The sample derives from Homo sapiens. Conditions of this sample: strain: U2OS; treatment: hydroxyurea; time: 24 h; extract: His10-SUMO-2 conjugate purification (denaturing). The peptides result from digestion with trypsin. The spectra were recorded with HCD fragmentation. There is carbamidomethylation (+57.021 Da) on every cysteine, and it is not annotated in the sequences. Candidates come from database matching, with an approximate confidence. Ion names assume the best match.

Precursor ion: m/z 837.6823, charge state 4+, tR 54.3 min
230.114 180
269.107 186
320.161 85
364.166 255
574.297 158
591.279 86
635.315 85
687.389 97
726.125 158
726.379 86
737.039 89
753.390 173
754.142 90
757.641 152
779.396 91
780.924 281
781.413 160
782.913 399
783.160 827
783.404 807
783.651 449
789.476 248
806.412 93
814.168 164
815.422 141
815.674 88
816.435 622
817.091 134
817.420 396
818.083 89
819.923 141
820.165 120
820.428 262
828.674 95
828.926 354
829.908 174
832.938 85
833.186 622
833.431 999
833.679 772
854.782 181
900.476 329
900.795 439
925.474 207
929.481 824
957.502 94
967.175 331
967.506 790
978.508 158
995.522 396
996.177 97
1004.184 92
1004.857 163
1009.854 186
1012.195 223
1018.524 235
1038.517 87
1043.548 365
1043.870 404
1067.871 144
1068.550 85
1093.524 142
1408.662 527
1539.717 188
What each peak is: y3 +CGK (364.166); y5 +PL (574.297); y9 (1093.524); y19^3 (779.396); y20^3 +I (817.091); y21^3 +L (854.782); y22^3 +H (900.476); y23^3 +S (929.481); y24^3 +L (967.175); y25^3 +Q (1009.854); y26^3 +T (1043.548); y26^4 (782.913); b3 +AFT (320.161); b13^2 (780.924); b24^3 (957.502); precursor-H2O^4 (832.938); precursor-NH3^4 (833.186); y26^4 isotope (783.160); y26^4 2nd isotope (783.404); y26^4 3rd isotope (783.651); y20^3 isotope (817.420); precursor-NH3^4 isotope (833.431); precursor-NH3^4 2nd isotope (833.679); y24^3 isotope (967.506)
Matches:
1. AFTQLSHLIQHQRIHTGERPYVCPLCGK with an M+1 precursor - 85%
Elemental formula: C147H232N46O40S2
Calculated monoisotopic mass: 3345.6975 Da
Explained intensity: 56%
Source protein: Zinc finger protein 250 (ZNF250, P15622)
Location: 291-318
Organism: Homo sapiens